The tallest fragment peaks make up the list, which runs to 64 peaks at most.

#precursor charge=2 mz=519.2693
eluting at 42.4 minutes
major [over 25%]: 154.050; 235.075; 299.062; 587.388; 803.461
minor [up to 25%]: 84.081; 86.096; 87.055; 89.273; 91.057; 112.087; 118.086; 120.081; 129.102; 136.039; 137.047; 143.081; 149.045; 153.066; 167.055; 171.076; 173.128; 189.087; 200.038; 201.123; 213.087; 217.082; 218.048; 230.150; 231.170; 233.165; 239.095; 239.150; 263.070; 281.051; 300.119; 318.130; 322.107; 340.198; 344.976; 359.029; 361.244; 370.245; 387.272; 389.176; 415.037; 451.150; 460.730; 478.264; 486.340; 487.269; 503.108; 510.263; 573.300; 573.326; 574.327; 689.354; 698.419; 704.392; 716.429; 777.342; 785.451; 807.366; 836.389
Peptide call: SM[Oxidation]SETVRLV
Confidence in the match: 99%
Other contenders: none close
PTMs: oxidation on M2; Precursor mass error: +1.7 ppm; Share of listed intensity explained: 55%; Bonds covered: 7 of 8; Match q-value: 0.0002; Protein match: Protein ERGIC-53 (LMAN1, P49257); Location: 409-417; Order taken from the database: S1-M2
Peak labels: imm. L/I (86.096); imm. R-NH3 (112.087); y1 (118.086); b2-CH4SO (171.076); internal-TV-CO (173.128); internal-SE-CO (189.087); internal-TV (201.123); internal-SE (217.082); y2 (231.170); b2 (235.075); internal-SET-H2O (300.119); internal-SET (318.130); b3 (322.107); y3-NH3 (370.245); y3 (387.272); b4 (451.150); b8++ (460.730); y4 (486.340); prec-CH4SO++ (487.269); prec-H2O++ (510.263); y5 (587.388); y6-H2O (698.419); y6 (716.429); y7-H2O (785.451); y7 (803.461); b7 (807.366)

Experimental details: The material is from Homo sapiens. Experimental condition: run type: fraction series; strain: SK-N-MC expressing HLA-A*02:01; material: cells; health: Ewing sarcoma; treatment: interferon gamma; dose: 100 IU/mL; time: 24 h; extract: HLA class I peptides (bb7.2 immunoprecipitation); fraction: 9. No protease was used to prepare these peptides. The fragmentation method was HCD, and the measurements were made on Orbitrap Fusion.